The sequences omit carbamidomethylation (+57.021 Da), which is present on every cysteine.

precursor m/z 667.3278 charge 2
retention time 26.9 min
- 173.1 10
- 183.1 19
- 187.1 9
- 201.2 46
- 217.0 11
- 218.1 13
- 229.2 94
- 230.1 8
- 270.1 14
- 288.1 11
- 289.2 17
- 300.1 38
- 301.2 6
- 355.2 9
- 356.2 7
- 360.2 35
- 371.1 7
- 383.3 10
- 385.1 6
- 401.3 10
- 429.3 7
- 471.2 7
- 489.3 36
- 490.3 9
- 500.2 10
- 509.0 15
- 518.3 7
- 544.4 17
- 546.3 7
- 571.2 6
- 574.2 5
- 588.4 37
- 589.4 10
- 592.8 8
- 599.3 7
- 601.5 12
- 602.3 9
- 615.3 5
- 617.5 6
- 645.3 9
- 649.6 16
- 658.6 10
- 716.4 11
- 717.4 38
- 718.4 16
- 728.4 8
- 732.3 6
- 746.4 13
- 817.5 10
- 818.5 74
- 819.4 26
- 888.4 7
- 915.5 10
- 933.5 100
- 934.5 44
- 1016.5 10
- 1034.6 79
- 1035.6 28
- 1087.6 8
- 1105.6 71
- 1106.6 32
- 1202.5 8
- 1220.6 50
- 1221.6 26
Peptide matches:
- LDATDTEVEAAAK, probability 99%
Calculated monoisotopic mass: 1332.6409 Da
Error: +0.1 ppm
Bonds covered: 11 of 12
Residues the ladder does not order: A12-K13
Peak annotations: 201.2 a2; 218.1 y2; 229.2 b2; 289.2 y3; 300.1 b3; 360.2 y4; 383.3 b4-H2O; 401.3 b4; 471.2 y5-H2O; 489.3 y5; 490.3 y5 M+1; 509.0 y10-H2O++; 544.4 y11-H2O++; 588.4 y6; 589.4 y6 M+1; 599.3 b6-H2O; 617.5 b6; 658.6 prec-H2O++; 717.4 y7; 718.4 y7 M+1; 728.4 b7-H2O; 746.4 b7; 817.5 a8; 818.5 y8; 819.4 y8 M+1; 915.5 y9-H2O; 933.5 y9; 934.5 y9 M+1; 1016.5 y10-H2O; 1034.6 y10; 1035.6 y10 M+1; 1087.6 y11-H2O; 1105.6 y11; 1106.6 y11 M+1; 1202.5 y12-H2O; 1220.6 y12; 1221.6 y12 M+1

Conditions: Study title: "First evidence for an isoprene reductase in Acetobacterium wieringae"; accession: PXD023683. Recorded for this sample: organism: enrichment culture (Acetobacterium wieringae and Comamonas sp.); material: cells; medium: H2/bicarbonate minimal medium; treatment: isoprene; time: 10 days. Digestion: trypsin. Spectra from Orbitrap Fusion Lumos, fragmentation method HCD. MS2 resolution: low (0.5 m/z tolerance).